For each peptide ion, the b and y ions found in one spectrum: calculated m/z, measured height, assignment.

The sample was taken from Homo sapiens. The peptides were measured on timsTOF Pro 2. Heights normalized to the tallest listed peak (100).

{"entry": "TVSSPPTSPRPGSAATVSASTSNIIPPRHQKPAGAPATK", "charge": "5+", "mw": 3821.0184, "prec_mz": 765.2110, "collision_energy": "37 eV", "peaks": [[288.155,34,"b3"],[416.250,28,"y4"],[679.886,39,"y13^2+"],[712.399,16,"y8"],[728.413,100,"y14^2+"],[784.955,36,"y15^2+"],[840.494,14,"y9"],[841.497,42,"y16^2+"],[898.518,9,"y17^2+"],[942.034,63,"y18^2+"],[1010.527,20,"b10"],[1036.074,13,"y20^2+"],[1071.027,29,"b23^2+"],[1107.579,18,"b11"],[1115.109,24,"y22^2+"],[1164.643,9,"y23^2+"],[1455.818,22,"y14"]]}

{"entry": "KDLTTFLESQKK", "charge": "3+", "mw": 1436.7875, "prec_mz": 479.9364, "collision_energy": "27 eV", "peaks": [[244.129,45,"b2"],[245.653,66,"y4^2+"],[275.208,26,"y2"],[357.213,33,"b3"],[403.266,55,"y3"],[440.250,45,"y7^2+"],[490.298,100,"y4"],[490.774,34,"y8^2+"],[518.271,90,"b9^2+"],[541.298,39,"y9^2+"],[559.309,43,"b5"],[597.840,43,"y10^2+"],[619.341,80,"y5"],[646.348,51,"b11^2+"],[655.354,45,"y11^2+"],[706.377,71,"b6"],[732.425,52,"y6"],[819.461,38,"b7"],[879.493,5,"y7"],[948.504,36,"b8"],[980.541,24,"y8"],[1035.536,24,"b9"],[1081.589,18,"y9"]]}

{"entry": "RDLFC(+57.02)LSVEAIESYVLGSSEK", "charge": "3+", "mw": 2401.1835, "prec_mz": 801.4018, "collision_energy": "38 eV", "peaks": [[363.187,53,"y3"],[385.219,48,"b3"],[446.721,55,"b7^2+"],[450.219,73,"y4"],[496.255,17,"b8^2+"],[507.241,89,"y5"],[532.288,35,"b4"],[560.776,100,"b9^2+"],[596.295,54,"b10^2+"],[606.311,43,"y11^2+"],[620.325,50,"y6"],[641.830,58,"y12^2+"],[652.837,39,"b11^2+"],[692.318,33,"b5"],[717.358,90,"b12^2+"],[719.393,65,"y7"],[760.874,67,"b13^2+"],[805.403,4,"b6"],[855.943,55,"y16^2+"],[882.457,29,"y8"],[891.940,65,"b15^2+"],[892.435,31,"b7"],[969.489,55,"y9"],[991.503,46,"b8"],[1098.531,68,"y10"],[1120.546,34,"b9"],[1191.583,41,"b10"],[1211.615,26,"y11"],[1282.652,34,"y12"],[1304.667,50,"b11"],[1411.695,23,"y13"],[1510.764,31,"y14"],[1520.741,30,"b13"]]}

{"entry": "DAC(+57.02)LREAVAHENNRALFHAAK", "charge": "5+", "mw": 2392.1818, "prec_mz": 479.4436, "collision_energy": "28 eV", "peaks": [[289.187,68,"y3"],[426.246,44,"y4"],[514.293,57,"y9^2+"],[573.314,67,"y5"],[635.836,51,"y11^2+"],[686.398,100,"y6"],[704.366,86,"y12^2+"],[739.884,72,"y13^2+"],[816.367,53,"b7"],[824.937,45,"y15^2+"],[1270.665,42,"y11"]]}

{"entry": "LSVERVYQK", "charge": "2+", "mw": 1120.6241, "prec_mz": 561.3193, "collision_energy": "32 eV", "peaks": [[275.171,100,"y2"],[438.235,88,"y3"],[537.303,40,"y4"],[585.336,89,"b5"],[684.404,65,"b6"],[822.447,52,"y6"],[847.467,73,"b7"],[921.515,65,"y7"],[975.526,67,"b8"],[1008.547,26,"y8"]]}

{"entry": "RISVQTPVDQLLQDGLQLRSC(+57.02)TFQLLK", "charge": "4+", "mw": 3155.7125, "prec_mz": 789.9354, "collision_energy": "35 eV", "peaks": [[260.197,48,"y2"],[292.679,6,"b5^2+"],[343.203,72,"b6^2+"],[391.730,92,"b7^2+"],[441.264,78,"b8^2+"],[456.293,51,"b4"],[498.777,51,"b9^2+"],[501.340,51,"y4"],[562.807,48,"b10^2+"],[584.352,92,"b5"],[619.349,93,"b11^2+"],[633.355,55,"y10^2+"],[675.891,61,"b12^2+"],[685.399,45,"b6"],[697.385,30,"y11^2+"],[739.920,51,"b13^2+"],[749.456,52,"y6"],[782.437,51,"y13^2+"],[782.452,69,"b7"],[797.433,36,"b14^2+"],[839.951,70,"y14^2+"],[881.520,80,"b8"],[903.980,46,"y15^2+"],[960.522,61,"y16^2+"],[996.518,25,"y8"],[996.547,44,"b9"],[1017.064,50,"y17^2+"],[1081.094,40,"y18^2+"],[1081.108,71,"b19^2+"],[1124.606,6,"b10"],[1124.624,41,"b20^2+"],[1138.607,100,"y19^2+"],[1152.619,27,"y9"],[1236.668,55,"y21^2+"],[1237.690,48,"b11"],[1287.191,30,"y22^2+"],[1350.774,20,"b12"],[1393.762,32,"y11"]]}

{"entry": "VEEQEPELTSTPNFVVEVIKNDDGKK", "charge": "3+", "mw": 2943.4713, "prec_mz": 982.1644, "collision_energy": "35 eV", "peaks": [[332.229,94,"y3"],[486.219,50,"b4"],[615.262,46,"b5"],[622.846,60,"y11^2+"],[676.326,62,"y6"],[712.315,78,"b6"],[841.357,39,"b7"],[917.505,57,"y8"],[945.502,85,"y17^2+"],[954.441,38,"b8"],[996.026,68,"y18^2+"],[1117.089,73,"y20^2+"],[1142.521,35,"b10"],[1165.616,100,"y21^2+"],[1230.137,35,"y22^2+"],[1307.132,82,"b23^2+"]]}

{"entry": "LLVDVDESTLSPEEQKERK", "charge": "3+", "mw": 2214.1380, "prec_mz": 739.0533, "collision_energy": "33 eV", "peaks": [[227.175,58,"b2"],[326.244,15,"b3"],[441.271,7,"b4"],[540.339,35,"b5"],[560.352,7,"y4"],[565.794,31,"y9^2+"],[655.366,23,"b6"],[672.859,22,"y11^2+"],[688.410,14,"y5"],[716.376,22,"y12^2+"],[784.409,14,"b7"],[817.453,9,"y6"],[838.410,38,"y14^2+"],[887.945,10,"y15^2+"],[945.458,41,"y16^2+"],[946.495,23,"y7"],[994.992,100,"y17^2+"],[1043.548,16,"y8"],[1051.534,24,"y18^2+"],[1130.580,13,"y9"],[1243.664,10,"y10"],[1431.744,16,"y12"]]}

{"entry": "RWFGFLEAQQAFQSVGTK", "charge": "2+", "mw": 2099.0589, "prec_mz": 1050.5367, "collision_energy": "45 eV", "peaks": [[305.182,100,"y3"],[619.341,78,"y6"],[766.409,37,"y7"],[807.430,64,"b6"],[1696.823,27,"b14"]]}

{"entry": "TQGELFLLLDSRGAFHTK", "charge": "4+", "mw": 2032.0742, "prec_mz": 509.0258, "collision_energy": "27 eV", "peaks": [[416.178,48,"b4"],[529.262,100,"b5"],[566.299,62,"y10^2+"],[622.841,78,"y11^2+"],[676.330,36,"b6"],[679.383,79,"y12^2+"],[809.459,91,"y14^2+"]]}

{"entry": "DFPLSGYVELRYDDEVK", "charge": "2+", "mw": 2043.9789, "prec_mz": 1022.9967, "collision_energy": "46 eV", "peaks": [[375.224,42,"y3"],[490.251,100,"y4"],[617.293,80,"b6"],[768.341,83,"y6"],[1008.467,82,"b9"],[1166.569,54,"y9"],[1572.754,94,"y13"]]}

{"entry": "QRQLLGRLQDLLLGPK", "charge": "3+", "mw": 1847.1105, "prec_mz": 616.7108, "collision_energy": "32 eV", "peaks": [[244.166,94,"y2"],[301.187,96,"y3"],[604.847,80,"b10^2+"],[605.369,94,"y11^2+"],[774.473,83,"b13^2+"],[802.983,91,"b14^2+"],[851.510,19,"b15^2+"],[996.609,100,"y9"]]}

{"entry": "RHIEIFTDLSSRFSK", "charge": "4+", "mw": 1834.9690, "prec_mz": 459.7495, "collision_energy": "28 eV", "peaks": [[268.651,12,"b4^2+"],[294.167,75,"b2"],[325.193,18,"b5^2+"],[356.193,19,"y6^2+"],[381.213,8,"y3"],[398.727,19,"b6^2+"],[407.251,15,"b3"],[412.735,9,"y7^2+"],[449.251,18,"b7^2+"],[470.248,15,"y8^2+"],[506.764,14,"b8^2+"],[520.772,27,"y9^2+"],[536.294,71,"b4"],[537.314,20,"y4"],[594.306,35,"y10^2+"],[624.346,25,"y5"],[649.378,40,"b5"],[650.338,10,"b11^2+"],[711.378,100,"y6"],[715.370,10,"y12^2+"],[796.446,3,"b6"],[824.462,12,"y7"],[897.494,9,"b7"],[939.489,14,"y8"],[1012.521,10,"b8"],[1040.537,21,"y9"],[1187.605,19,"y10"]]}